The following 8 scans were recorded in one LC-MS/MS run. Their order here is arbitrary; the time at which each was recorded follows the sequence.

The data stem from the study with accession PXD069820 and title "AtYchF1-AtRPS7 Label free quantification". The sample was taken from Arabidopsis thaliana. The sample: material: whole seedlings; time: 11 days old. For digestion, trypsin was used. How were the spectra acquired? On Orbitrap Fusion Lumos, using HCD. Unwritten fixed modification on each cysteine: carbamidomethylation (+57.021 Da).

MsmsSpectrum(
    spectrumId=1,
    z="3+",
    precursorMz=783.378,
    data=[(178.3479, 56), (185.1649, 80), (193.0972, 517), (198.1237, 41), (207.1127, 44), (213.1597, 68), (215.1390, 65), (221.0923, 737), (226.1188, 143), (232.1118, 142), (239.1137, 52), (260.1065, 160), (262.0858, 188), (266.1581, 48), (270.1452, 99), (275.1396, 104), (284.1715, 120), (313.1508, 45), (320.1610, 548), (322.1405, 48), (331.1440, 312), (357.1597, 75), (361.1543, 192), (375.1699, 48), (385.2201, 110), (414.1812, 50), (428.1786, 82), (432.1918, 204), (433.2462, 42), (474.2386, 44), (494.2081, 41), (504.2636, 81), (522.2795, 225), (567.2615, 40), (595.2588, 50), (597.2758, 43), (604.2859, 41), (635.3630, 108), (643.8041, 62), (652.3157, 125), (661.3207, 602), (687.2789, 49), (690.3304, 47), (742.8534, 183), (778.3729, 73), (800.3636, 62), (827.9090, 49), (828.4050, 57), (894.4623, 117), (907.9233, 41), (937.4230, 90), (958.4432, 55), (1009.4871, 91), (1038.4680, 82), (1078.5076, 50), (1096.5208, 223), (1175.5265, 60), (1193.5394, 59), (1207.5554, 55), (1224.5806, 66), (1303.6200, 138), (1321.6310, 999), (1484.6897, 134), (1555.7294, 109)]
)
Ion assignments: 284.1715: y2; 385.2201: y3; 522.2795: y4; 635.3630: y5; 894.4623: y7; 1009.4871: y8; 1096.5208: y9; 1224.5806: y10; 1321.6310: y11; 661.3207: y11^2+; 1484.6897: y12; 742.8534: y12^2+; 1555.7294: y13; 778.3729: y13^2+; 827.9090: y14^2+; 907.9233: y15^2+; 958.4432: y16^2+; 221.0923: b2; 320.1610: b3; 433.2462: b4; 504.2636: y4-18; 1078.5076: y9-18; 1207.5554: y10-17; 604.2859: y10-17^2+; 1303.6200: y11-18; 652.3157: y11-18^2+; 193.0972: a2; 185.1649: internal-VL-28; 198.1237: internal-PQ-28; 213.1597: internal-VL; 215.1390: internal-LT; 226.1188: internal-PQ; 232.1118: internal-CV-28; 239.1137: internal-HT; 260.1065: internal-CV; 262.0858: internal-TC; 313.1508: internal-PQS; 331.1440: internal-CVA; 357.1597: internal-LTC-18; 361.1543: internal-TCV; 375.1699: internal-LTC; 428.1786: internal-PQSD; 432.1918: internal-TCVA; 474.2386: internal-VLTC; 494.2081: internal-CVAY; 687.2789: internal-PQSDCV; 828.4050: y14^2+ isotope
ID: GYVLTCVAYPQSDCVIHTHK
Match confidence: 99%
Retention time: 34.6 min

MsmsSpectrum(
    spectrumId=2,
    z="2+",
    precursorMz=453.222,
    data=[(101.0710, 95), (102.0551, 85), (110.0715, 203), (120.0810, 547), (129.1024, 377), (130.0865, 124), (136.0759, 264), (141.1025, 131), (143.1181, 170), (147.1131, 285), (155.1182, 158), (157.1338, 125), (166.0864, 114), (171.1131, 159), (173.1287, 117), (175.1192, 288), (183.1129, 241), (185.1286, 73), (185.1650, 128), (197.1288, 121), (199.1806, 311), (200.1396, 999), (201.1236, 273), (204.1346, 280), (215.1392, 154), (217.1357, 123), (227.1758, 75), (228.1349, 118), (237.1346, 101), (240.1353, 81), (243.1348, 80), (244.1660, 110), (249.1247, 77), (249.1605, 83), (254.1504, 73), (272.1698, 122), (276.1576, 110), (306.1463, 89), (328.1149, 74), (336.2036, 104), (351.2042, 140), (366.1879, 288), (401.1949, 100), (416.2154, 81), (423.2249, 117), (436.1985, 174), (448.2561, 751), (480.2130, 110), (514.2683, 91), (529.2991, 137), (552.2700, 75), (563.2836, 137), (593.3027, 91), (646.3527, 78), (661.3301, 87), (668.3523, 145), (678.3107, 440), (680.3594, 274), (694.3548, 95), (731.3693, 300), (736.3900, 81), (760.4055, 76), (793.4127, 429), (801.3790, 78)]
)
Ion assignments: 147.1131: y1; 204.1346: y2; 351.2042: y3; 448.2561: y4; 563.2836: y5; 678.3107: y6; 228.1349: b2; 129.1024: y1-18; 130.0865: y1-17; 200.1396: a2; 328.1149: internal-DDP; 120.0810: Imm-F
ID: NIDDPFGK
Match confidence: 99%
Retention time: 28.1 min

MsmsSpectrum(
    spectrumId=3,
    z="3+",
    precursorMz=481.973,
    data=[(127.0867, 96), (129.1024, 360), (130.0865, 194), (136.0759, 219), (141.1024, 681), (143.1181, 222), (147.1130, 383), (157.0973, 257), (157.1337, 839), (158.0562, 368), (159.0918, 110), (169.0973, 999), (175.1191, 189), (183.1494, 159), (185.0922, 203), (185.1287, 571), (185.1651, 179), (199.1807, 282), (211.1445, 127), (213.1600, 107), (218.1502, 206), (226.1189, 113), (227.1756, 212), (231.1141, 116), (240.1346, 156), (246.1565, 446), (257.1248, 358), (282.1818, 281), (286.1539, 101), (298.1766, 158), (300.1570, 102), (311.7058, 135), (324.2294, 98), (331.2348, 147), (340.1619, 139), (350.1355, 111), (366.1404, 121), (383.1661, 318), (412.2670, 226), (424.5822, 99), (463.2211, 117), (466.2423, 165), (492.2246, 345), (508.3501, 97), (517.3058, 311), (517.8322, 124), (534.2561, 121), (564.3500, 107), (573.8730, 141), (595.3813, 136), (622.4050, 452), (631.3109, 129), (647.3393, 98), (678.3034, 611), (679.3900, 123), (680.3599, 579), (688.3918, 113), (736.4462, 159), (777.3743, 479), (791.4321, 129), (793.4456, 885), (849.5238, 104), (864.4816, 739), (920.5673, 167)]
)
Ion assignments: 147.1130: y1; 412.2670: y3; 622.4050: y5; 311.7058: y5^2+; 736.4462: y6; 849.5238: y7; 920.5673: y8; 573.8730: y10^2+; 185.0922: b2; 298.1766: b3; 595.3813: b6; 129.1024: y1-18; 130.0865: y1-17; 157.0973: a2
ID: SPLLLALNPIHKK
Match confidence: 99%
Retention time: 35.7 min

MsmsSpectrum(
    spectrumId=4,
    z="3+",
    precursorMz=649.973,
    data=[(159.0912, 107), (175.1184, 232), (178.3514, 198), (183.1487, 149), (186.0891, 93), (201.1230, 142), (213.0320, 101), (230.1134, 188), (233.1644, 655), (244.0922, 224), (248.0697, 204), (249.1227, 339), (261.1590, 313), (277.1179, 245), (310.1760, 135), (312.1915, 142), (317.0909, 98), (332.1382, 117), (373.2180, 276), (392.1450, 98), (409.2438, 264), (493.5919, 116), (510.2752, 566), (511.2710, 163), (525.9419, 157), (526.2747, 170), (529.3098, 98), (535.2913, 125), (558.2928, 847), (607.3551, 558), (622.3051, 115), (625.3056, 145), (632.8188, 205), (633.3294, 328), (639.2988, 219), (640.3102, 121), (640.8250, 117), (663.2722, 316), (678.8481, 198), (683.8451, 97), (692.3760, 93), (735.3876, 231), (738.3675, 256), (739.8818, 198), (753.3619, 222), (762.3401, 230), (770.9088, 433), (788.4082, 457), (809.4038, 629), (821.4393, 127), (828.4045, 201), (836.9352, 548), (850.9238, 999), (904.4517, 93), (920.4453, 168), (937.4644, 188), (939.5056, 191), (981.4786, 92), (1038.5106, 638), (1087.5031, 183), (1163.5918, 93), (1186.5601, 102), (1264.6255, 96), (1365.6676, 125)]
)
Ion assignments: 175.1184: y1; 663.2722: y5; 332.1382: y5^2+; 762.3401: y6; 1087.5031: y9; 622.3051: y10^2+; 678.8481: y11^2+; 735.3876: y12^2+; 770.9088: y13^2+; 850.9238: y14^2+; 248.0697: b2; 1186.5601: b10; 1365.6676: b12-17
ID: SCCALIRPIDVPCACR
Match confidence: 99%
Likely co-fragmented peptide: FLTQAVEEAYK, 2+, precursor 649.84. Ions: 261.1590: b2; 310.1760: y2; 639.2988: y5; 738.3675: y6; 809.4038: y7; 937.4644: y8; 1038.5106: y9
Retention time: 35.6 min

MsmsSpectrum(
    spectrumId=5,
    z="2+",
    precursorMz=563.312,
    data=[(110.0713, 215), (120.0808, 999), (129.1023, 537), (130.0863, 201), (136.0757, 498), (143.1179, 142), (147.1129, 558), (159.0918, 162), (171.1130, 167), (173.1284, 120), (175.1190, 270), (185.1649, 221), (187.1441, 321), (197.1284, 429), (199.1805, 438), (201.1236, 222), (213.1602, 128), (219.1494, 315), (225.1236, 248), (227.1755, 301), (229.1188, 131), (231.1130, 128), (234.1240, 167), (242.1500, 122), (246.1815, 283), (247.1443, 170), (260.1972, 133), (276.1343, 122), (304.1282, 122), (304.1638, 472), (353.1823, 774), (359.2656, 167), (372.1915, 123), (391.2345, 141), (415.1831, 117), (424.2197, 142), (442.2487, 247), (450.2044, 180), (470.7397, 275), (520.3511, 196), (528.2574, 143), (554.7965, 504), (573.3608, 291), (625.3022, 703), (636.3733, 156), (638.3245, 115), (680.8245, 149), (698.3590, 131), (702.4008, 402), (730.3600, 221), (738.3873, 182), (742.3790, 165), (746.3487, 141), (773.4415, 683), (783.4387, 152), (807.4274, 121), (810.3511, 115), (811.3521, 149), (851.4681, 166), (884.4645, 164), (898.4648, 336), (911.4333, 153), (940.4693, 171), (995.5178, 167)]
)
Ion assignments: 147.1129: y1; 246.1815: y2; 359.2656: y3; 573.3608: y5; 702.4008: y6; 773.4415: y7; 225.1236: b2; 353.1823: b3; 424.2197: b4; 129.1023: y1-18; 130.0863: y1-17; 442.2487: y8-18^2+; 197.1284: a2; 554.7965: precursor-17^2+; 415.1831: internal-AEDV
ID: [-17.0265]-QLQAEDVIVK
Match confidence: 99%
Retention time: 47.1 min

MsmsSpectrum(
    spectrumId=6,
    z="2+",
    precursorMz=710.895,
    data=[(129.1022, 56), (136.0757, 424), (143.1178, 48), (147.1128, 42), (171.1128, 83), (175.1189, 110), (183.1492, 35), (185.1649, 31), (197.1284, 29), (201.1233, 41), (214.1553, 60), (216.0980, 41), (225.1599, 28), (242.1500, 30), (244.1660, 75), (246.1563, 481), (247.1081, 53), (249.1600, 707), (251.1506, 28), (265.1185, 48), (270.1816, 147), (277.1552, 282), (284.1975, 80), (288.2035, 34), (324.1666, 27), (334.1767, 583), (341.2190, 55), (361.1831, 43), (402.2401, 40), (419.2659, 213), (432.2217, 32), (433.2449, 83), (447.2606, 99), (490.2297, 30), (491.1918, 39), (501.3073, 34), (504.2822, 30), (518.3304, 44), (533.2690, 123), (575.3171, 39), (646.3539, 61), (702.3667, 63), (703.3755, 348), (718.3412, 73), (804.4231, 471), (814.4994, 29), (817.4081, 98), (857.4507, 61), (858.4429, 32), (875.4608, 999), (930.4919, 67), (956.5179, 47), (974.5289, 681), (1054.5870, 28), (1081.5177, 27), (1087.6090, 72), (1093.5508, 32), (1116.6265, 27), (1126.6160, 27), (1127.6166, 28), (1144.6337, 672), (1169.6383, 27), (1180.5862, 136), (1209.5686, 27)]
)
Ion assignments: 175.1189: y1; 246.1563: y2; 361.1831: y3; 432.2217: y4; 533.2690: y5; 646.3539: y6; 703.3755: y7; 804.4231: y8; 875.4608: y9; 974.5289: y10; 1087.6090: y11; 1144.6337: y12; 277.1552: b2; 334.1767: b3; 447.2606: b4; 857.4507: y9-18; 956.5179: y10-18; 1126.6160: y12-18; 1127.6166: y12-17; 249.1600: a2; 419.2659: a4; 143.1178: internal-IG-28; 171.1128: internal-IG; 270.1816: internal-GLV; 284.1975: internal-IGL; 341.2190: internal-GLVA; 136.0757: Imm-Y
ID: YIGLVATGITADAR
Match confidence: 99%
Retention time: 44.6 min

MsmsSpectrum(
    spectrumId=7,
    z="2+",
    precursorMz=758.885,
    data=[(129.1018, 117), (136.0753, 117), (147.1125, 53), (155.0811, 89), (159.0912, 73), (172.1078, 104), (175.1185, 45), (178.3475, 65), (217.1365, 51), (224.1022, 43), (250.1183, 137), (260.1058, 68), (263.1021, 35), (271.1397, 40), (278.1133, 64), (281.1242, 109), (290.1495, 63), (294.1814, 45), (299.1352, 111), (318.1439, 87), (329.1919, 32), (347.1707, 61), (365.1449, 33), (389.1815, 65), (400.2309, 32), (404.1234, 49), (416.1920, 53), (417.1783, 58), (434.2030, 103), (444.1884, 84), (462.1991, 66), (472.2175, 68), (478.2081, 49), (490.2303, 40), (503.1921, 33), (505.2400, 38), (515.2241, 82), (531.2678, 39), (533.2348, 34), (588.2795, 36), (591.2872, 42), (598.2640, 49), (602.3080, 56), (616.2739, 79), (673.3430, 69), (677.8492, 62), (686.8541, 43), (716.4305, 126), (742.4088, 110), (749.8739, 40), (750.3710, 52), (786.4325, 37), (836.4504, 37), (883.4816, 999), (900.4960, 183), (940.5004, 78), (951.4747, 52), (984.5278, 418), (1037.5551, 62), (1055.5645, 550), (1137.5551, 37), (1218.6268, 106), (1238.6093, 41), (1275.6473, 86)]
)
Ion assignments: 175.1185: y1; 329.1919: y3; 400.2309: y4; 531.2678: y5; 602.3080: y6; 673.3430: y7; 786.4325: y8; 883.4816: y9; 984.5278: y10; 1055.5645: y11; 1218.6268: y12; 1275.6473: y13; 686.8541: y14^2+; 299.1352: b4; 462.1991: b5; 533.2348: b6; 1037.5551: y11-18; 677.8492: y14-18^2+; 224.1022: b3-18; 281.1242: b4-18; 444.1884: b5-18; 515.2241: b6-18; 616.2739: b7-18; 271.1397: a4; 434.2030: a5; 505.2400: a6; 749.8739: precursor-18^2+; 750.3710: precursor-17^2+; 155.0811: internal-GP; 260.1058: internal-MAG; 318.1439: internal-PGY; 389.1815: internal-PGYA; 490.2303: internal-PGYAT; 136.0753: Imm-Y
ID: SGPGYATPLAAMAGPR
Match confidence: 99%
Retention time: 41.2 min

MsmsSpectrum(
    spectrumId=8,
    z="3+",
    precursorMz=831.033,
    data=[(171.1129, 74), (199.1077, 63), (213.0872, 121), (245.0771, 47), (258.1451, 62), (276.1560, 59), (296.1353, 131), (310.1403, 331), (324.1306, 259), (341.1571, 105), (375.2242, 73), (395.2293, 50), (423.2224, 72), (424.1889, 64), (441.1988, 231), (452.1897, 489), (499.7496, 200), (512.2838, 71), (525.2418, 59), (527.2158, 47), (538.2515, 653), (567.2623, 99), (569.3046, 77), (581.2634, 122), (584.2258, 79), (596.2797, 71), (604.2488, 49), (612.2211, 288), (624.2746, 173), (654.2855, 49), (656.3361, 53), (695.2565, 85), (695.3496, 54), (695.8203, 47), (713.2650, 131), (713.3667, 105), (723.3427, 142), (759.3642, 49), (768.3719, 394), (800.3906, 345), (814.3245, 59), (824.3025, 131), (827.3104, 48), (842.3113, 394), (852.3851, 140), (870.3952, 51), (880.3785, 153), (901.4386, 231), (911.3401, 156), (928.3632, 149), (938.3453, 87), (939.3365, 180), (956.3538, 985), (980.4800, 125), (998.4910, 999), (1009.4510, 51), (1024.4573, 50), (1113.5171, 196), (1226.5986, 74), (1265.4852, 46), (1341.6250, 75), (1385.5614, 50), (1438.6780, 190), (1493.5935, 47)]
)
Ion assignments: 276.1560: y2; 375.2242: y3; 512.2838: y4; 569.3046: y5; 656.3361: y6; 800.3906: y8; 901.4386: y9; 998.4910: y10; 499.7496: y10^2+; 1113.5171: y11; 1226.5986: y12; 1341.6250: y13; 1438.6780: y14; 768.3719: y15^2+; 324.1306: b3; 452.1897: b4; 612.2211: b5; 713.2650: b6; 842.3113: b7; 956.3538: b8; 1265.4852: b11; 1493.5935: b13; 258.1451: y2-18; 695.3496: y7-18; 980.4800: y10-18; 759.3642: y15-18^2+; 695.2565: b6-18; 824.3025: b7-18; 938.3453: b8-18; 296.1353: a3; 584.2258: a5; 928.3632: a8; 171.1129: internal-PT-28; 199.1077: internal-PT; 213.0872: internal-PD; 310.1403: internal-PPD; 423.2224: internal-PPDL; 441.1988: internal-PDLD; 538.2515: internal-PPDLD
ID: [+42.0106]-SGHQCTENPPDLDPTSGSGHVEK
Match confidence: 99%
Retention time: 20.8 min